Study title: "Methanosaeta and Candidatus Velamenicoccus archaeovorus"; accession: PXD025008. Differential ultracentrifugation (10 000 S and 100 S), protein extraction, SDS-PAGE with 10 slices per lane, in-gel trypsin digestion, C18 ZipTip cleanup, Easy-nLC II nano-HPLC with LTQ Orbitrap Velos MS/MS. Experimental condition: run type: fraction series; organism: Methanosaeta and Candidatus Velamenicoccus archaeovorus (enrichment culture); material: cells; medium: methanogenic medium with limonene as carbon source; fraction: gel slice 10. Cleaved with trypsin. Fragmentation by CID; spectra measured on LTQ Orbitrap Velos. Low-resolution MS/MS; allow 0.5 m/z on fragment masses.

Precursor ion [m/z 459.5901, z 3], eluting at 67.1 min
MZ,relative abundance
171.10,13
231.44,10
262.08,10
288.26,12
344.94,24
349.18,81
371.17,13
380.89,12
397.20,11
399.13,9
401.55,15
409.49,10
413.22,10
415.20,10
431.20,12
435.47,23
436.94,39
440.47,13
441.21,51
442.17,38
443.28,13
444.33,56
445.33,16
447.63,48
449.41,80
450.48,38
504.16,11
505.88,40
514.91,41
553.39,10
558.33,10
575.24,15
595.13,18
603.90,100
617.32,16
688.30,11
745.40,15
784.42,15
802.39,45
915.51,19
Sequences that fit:
- AVTTMLANILSSR (99%)
PTMs: none
Elemental formula: C58H105N17O19S
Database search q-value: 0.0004
Precursor neutral mass: 1375.748 Da
Annotation:
- b2, 171.10
- y2, 262.08
- y5 2+, 288.26
- y3, 349.18
- y7 2+, 380.89
- b9-H2O 2+, 449.41
- b5, 504.16
- b10-H2O 2+, 505.88
- b10 2+, 514.91
- y10 2+, 553.39
- b11 2+ or y5-NH3, 558.33
- y5, 575.24
- y11 2+, 603.90
- b6, 617.32
- b7, 688.30
- b8-H2O, 784.42
- b8, 802.39
- b9, 915.51